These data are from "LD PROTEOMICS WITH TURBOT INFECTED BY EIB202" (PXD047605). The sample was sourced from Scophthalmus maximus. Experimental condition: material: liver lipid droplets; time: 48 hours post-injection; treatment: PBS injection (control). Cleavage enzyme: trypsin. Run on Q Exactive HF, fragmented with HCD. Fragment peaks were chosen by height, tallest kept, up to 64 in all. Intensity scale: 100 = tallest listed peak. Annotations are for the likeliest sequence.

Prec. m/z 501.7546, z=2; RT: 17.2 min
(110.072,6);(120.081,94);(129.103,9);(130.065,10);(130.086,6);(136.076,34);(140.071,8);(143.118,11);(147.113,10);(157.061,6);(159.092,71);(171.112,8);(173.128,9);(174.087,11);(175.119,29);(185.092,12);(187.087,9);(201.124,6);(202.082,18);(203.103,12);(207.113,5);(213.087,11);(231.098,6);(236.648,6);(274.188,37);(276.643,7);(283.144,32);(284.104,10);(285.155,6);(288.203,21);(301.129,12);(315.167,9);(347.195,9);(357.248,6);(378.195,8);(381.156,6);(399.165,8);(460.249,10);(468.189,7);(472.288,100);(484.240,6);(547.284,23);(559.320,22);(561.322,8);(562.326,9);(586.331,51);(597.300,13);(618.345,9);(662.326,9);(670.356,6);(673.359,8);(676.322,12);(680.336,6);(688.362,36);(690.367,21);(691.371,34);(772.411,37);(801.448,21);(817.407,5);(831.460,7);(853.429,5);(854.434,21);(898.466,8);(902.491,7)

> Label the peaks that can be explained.
175.119 y1; 274.188 y2; 472.288 y4; 236.648 y4++; 586.331 y5; 772.411 y6; 231.098 b2; 285.155 y5-NH3++; 378.195 y6-NH3++; 213.087 b2-H2O; 399.165 b3-H2O; 203.103 a2; 159.092 Imm-W

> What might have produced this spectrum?
ETWNPTVR
Confidence in the match: almost certain
Close rivals: none in contention
Apparently also in the isolation window: NSLEVADVR, charge 2, m/z 501.77; its peaks: 202.082 b2; 315.167 b3; 460.249 y4; 559.320 y5; 688.362 y6; 801.448 y7